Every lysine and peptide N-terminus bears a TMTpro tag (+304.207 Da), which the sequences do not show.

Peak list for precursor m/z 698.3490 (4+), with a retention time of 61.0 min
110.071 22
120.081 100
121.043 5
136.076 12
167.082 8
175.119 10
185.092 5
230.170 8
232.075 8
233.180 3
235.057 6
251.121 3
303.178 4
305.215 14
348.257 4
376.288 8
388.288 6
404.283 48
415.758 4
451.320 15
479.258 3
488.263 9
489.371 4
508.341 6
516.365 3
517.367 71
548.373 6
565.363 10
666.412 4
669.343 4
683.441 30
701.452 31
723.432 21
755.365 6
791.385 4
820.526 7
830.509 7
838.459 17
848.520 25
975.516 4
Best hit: VIPSFMCQAGDFTNHN(+0.98)GTGGK
ID confidence: 99%
Molecular formula: C109[13C]14H190N28[15N]4O37S2 | Monoisotopic mass: 2789.3762 Da | Precursor error: -3.3 ppm | Bond coverage: 13 of 20
Fragment ions: 110.071 Imm-H | 120.081 Imm-F | 167.082 internal-PS-H2O | 185.092 internal-PS | 232.075 internal-CQ | 235.057 internal-MC | 305.215 cleaved tag | 376.288 a1 | 404.283 b1 | 451.320 y1 | 479.258 y7-H2O++ | 488.263 y7++ | 489.371 a2 | 508.341 y2 | 517.367 b2 | 565.363 y3 | 666.412 y4 | 669.343 y10++ | 683.441 b4-H2O | 701.452 b4 | 723.432 y5 | 755.365 y12++ | 820.526 a5 | 830.509 b5-H2O | 838.459 y6 | 848.520 b5 | 975.516 y7

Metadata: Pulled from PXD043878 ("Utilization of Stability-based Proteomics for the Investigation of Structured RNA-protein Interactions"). Origin (species): Homo sapiens. Sample conditions: strain: LNCaP; material: nuclear lysate. enzyme=trypsin. Setup: Orbitrap Exploris 480, HCD.